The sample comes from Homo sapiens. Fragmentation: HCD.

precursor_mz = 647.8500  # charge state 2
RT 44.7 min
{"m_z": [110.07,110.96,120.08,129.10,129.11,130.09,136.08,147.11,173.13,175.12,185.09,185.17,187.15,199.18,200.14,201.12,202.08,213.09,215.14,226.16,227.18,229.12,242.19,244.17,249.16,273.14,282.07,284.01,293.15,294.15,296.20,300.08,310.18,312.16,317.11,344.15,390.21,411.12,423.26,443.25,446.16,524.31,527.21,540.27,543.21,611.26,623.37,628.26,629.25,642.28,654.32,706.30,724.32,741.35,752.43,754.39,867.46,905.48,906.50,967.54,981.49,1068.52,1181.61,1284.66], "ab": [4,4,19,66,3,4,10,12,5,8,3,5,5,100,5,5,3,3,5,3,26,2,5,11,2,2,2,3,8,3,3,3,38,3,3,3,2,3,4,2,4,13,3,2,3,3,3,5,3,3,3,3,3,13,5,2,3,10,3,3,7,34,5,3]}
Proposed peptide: LLSNDEVTIKY [almost certain]
Formula: C58H95N13O20; Calculated monoisotopic mass: 1293.6816 Da; Precursor error: +2.9 ppm; Bond coverage: 9 of 10; Organism: Homo sapiens
Identified fragments:
immonium Y: 136.08
int(LS-CO): 173.13
int(TI-CO): 187.15
a2: 199.18
int(LS): 201.12
int(SN): 202.08
int(TI): 215.14
b2: 227.18
int(EV): 229.12
int(IK): 242.19
y2-NH3: 293.15
b3-H2O: 296.20
y2: 310.18
int(SND): 317.11
int(DEV): 344.15
y3: 423.26
int(EVTI): 443.25
int(SNDE): 446.16
y4: 524.31
y5: 623.37
b6-H2O: 654.32
y6: 752.43
y7: 867.46
y8: 981.49
y9: 1068.52
y10: 1181.61